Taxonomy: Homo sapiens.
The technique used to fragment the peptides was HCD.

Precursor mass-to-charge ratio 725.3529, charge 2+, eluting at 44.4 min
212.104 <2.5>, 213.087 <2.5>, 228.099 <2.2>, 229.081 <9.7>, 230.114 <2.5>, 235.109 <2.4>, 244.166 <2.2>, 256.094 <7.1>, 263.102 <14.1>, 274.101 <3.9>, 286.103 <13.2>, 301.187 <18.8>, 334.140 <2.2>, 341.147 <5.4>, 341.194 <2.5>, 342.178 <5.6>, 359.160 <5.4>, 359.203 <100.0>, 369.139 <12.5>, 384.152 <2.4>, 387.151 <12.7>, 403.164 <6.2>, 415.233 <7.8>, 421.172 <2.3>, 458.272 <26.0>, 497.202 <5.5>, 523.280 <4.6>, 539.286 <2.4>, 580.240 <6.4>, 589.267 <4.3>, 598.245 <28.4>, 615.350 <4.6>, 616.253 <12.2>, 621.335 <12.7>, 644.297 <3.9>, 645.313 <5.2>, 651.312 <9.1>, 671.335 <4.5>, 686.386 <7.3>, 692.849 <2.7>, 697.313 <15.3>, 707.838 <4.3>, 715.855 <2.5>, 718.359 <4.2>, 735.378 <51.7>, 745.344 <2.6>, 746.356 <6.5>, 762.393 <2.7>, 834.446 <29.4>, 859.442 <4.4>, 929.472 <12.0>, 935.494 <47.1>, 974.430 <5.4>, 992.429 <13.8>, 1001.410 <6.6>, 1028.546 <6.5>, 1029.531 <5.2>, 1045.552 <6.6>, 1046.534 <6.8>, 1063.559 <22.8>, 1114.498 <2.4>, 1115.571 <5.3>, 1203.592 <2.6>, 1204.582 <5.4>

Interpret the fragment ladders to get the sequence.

Charge 2+ and m/z 725.3529 put the neutral mass of the precursor at 1448.691 Da.

We read the y series from the C-terminus, starting from water plus a proton (19.018):
y ion 359.203: +340.185 = a gap that this step does not resolve
y ion 458.272: +99.069 = V
y ion 621.335: +163.063 = Y
y ion 735.378: +114.043 = N
y ion 834.446: +99.068 = V
y ion 935.494: +101.048 = T
y ion 1063.559: +128.065 = Q
Step from the last y ion to MH+: 386.14 = a gap that this step does not resolve

b ladder as read from the N-terminus, with a proton (1.007) as the base:
b2 229.081: +228.074 = a gap that may be M + P, or N + N (this step gives no order)
b3 286.103: +57.022 = G
b4 387.151: +101.048 = T
b6 616.253: +229.102 = a gap that may be Q + T (this step gives no order)
b ion 992.429: +376.176 = a gap that this step does not resolve

Result: (228.074 Da)GTQTVNYV(340.185 Da), incomplete where a mass is shown.

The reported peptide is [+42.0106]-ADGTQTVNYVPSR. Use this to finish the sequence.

- [+42.0106]-AD: calculated 228.075, observed 228.074
- PSR: calculated 340.186, observed 340.185
Whole peptide: calculated 1448.690 Da, measured 1448.691.

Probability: 0.99
Fragment annotation: 212.104 is int. TQ-H2O, 229.081 is b2, 230.114 is int. TQ, 256.094 is int. DGT-H2O, 274.101 is int. DGT, 286.103 is b3, 341.194 is y3-H2O, 342.178 is y3-NH3, 359.203 is y3, 369.139 is b4-H2O, 387.151 is b4, 458.272 is y4, 497.202 is b5-H2O, 523.280 is y9-H2O^2+, 598.245 is b6-H2O, 616.253 is b6, 621.335 is y5, 697.313 is b7-H2O, 735.378 is y6, 834.446 is y7, 935.494 is y8, 992.429 is b9, 1046.534 is y9-NH3, 1063.559 is y9